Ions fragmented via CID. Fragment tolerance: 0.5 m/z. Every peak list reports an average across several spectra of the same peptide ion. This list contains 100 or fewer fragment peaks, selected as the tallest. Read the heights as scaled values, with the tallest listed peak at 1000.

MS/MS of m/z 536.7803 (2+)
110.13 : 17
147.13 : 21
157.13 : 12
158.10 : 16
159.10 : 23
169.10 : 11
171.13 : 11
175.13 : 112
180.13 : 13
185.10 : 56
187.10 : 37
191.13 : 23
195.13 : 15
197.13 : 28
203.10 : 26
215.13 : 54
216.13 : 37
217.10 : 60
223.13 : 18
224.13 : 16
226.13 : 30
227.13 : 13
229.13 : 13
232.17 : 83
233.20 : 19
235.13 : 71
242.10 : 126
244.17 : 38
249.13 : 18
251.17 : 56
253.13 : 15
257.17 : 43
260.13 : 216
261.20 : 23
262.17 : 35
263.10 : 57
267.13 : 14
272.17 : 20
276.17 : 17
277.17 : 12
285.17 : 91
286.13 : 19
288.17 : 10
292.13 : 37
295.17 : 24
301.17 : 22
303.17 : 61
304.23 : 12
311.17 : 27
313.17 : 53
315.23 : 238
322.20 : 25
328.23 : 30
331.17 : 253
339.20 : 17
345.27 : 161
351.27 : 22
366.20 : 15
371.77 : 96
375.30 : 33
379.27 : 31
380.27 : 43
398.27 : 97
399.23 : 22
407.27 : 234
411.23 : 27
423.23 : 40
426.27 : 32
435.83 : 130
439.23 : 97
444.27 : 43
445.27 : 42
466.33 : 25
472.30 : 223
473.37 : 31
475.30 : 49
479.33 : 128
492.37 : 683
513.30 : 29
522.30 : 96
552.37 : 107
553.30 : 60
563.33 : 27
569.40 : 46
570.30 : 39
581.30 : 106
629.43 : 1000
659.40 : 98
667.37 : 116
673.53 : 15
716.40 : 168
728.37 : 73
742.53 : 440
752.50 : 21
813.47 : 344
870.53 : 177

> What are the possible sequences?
{"DSGALHFLGR": "99%"}

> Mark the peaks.
629.43: y5, 492.37: y4, 742.53: y6, 813.47: y7, 331.17: b4, 315.23: y5^2, 407.27: y7^2, 260.13: b3, 870.53: y8, 345.27: y3, 435.83: y8^2, 479.33: y9^2, 242.10: b3-18, 175.13: y1 or a2, 581.30: b6, 371.77: y6^2, 232.17: y2 or a3, 728.37: b7, 303.17: a4, 185.10: b2-18, 215.13: y2-17, 313.17: b4-18, 475.30: y4-17, 444.27: b5, 426.27: b5-18, 328.23: y3-17, 563.33: b6-18, 203.10: b2

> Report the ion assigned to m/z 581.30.
The ion b6 accounts for m/z 581.30: the first 6 residues (DSGALH), charge 1+.